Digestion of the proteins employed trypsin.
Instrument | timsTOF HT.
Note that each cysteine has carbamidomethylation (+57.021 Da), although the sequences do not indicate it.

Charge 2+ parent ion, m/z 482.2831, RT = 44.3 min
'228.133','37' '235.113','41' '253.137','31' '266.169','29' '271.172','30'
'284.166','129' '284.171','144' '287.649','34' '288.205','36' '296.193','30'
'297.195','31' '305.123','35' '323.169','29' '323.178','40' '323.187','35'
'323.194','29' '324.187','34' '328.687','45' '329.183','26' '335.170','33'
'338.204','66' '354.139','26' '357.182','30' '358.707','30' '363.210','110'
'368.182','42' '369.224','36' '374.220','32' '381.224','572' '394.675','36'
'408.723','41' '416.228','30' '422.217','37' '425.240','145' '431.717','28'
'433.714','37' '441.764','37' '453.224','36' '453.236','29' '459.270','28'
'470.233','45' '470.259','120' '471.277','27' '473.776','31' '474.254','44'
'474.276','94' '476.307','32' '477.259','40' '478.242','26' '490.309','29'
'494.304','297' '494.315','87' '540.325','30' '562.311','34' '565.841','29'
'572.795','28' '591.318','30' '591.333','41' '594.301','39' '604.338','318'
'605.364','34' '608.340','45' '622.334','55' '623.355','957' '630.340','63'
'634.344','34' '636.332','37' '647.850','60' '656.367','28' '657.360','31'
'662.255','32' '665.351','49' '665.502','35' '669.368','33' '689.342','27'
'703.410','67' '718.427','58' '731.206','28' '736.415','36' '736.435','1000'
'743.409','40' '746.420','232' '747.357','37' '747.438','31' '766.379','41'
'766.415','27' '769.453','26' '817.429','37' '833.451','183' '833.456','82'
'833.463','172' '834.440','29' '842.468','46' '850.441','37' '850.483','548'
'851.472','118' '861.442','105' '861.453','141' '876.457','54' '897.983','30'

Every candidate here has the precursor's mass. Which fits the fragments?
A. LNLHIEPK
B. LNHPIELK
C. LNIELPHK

C; LNIELPHK. Matching the b and y ions to the spectrum gives 4 for A, 3 for B and 8 for C.

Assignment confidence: 99%
Peak labels:
* 736.44 = y(6)
* 623.36 = y(5)
* 381.22 = y(3)
* 850.48 = y(7)
* 494.30 = y(4)
* 833.45 = y(7)-NH3
* 284.17 = y(2)
* 470.26 = b(4)
* 718.43 = y(6)-H2O
* 228.13 = b(2)
* 324.19 = b(3)-NH3
* 473.78 = precursor-NH3^2
* 453.24 = b(4)-NH3